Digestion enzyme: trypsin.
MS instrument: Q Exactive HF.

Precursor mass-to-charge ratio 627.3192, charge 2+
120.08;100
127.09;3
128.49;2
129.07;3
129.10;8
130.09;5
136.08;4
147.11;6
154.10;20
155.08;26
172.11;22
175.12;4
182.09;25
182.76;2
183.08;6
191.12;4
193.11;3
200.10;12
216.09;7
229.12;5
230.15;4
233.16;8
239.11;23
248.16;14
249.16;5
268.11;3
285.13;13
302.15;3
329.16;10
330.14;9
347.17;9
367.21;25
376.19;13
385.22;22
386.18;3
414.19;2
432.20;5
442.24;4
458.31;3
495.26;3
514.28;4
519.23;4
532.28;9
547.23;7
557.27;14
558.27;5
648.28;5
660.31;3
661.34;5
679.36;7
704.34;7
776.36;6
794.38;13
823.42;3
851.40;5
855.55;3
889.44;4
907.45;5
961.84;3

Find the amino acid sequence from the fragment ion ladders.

The neutral mass calculated from the precursor m/z 627.3192 and charge 2+ is 1252.624 Da.

y ions: C-terminus first, starting mass water plus a proton (19.018):
y1 147.11: +128.09 = K
y2 248.16: +101.05 = T
y3 385.22: +137.06 = H
y4 532.28: +147.06 = F
y5 679.36: +147.08 = F
y6 794.38: +115.02 = D
Difference between MH+ and the last y ion: 459.25 = a gap of unknown composition

The b series goes from the N-terminus, and its starting value is a proton (1.007):
b2 200.10: +199.09 = a mass that would fit A + Q
b3 347.17: +147.07 = F

Joining the ladders at b 347.17 and y 794.38: 113.09 = L/I

The steps fix <199.09>FLDFFHTK, where a mass stands for residues that they leave open. Any L could be I.

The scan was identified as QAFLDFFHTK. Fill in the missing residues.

199.09 = QA (calculated 199.096)
Whole peptide: calculated 1252.624 Da, measured 1252.624.

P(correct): 99%
Peak annotations: 120.08 = immonium F | 129.10 = y1-18 | 130.09 = y1-17 | 147.11 = y1 | 172.11 = a2 | 182.09 = b2-18 | 183.08 = b2-17 | 200.10 = b2 | 229.12 = internal-LD | 230.15 = y2-18 | 239.11 = internal-HT | 248.16 = y2 | 285.13 = internal-FH | 329.16 = b3-18 | 330.14 = b3-17 | 347.17 = b3 | 367.21 = y3-18 | 376.19 = internal-FLD | 385.22 = y3 | 432.20 = internal-FFH | 442.24 = b4-18 | 514.28 = y4-18 | 532.28 = y4 | 547.23 = internal-DFFH | 557.27 = b5-18 | 679.36 = y5 | 704.34 = b6-18 | 794.38 = y6